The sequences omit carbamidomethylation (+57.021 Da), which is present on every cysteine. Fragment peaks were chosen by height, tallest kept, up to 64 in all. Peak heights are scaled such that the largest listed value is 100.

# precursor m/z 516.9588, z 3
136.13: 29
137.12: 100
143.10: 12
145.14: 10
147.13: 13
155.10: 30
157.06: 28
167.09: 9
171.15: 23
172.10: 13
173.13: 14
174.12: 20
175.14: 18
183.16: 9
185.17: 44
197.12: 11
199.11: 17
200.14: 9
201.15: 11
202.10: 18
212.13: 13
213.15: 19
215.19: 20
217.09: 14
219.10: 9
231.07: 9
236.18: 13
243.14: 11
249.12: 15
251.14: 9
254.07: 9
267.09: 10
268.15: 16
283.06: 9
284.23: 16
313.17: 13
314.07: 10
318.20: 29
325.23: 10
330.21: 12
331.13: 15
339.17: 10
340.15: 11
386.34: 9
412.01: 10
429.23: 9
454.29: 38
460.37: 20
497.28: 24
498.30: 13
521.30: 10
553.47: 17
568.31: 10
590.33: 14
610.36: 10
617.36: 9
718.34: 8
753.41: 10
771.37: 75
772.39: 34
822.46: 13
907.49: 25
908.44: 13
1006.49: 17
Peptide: NSEIVVK[Label:13C(6)15N(2)]PNLEYK[Label:13C(6)15N(2)], 99%
PTMs: a heavy SILAC label on K7 and a heavy SILAC label on K13
Molecular formula: C57[13C]12H113N13[15N]4O22
Mass error: +1.0 ppm
Bond coverage: 9 of 12
Measured neutral mass: 1547.855 Da
Ion assignments:
mz,ion
136.13,Imm-Y
137.12,y1-H2O
155.10,y1
174.12,a2
202.10,b2
318.20,y2
331.13,b3
386.34,y6²⁺
429.23,y3-H2O or b8-H2O²⁺
454.29,y7²⁺
553.47,y9²⁺
610.36,y10²⁺
718.34,y12²⁺
771.37,y6
772.39,y6 iso1
907.49,y7
908.44,y7 iso1
1006.49,y8

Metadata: Species of origin: Homo sapiens. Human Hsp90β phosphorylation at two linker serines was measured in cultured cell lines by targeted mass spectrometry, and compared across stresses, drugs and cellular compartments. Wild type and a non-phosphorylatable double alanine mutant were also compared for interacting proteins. Recorded on Orbitrap Fusion. Fragment m/z values are accurate only to about 0.5.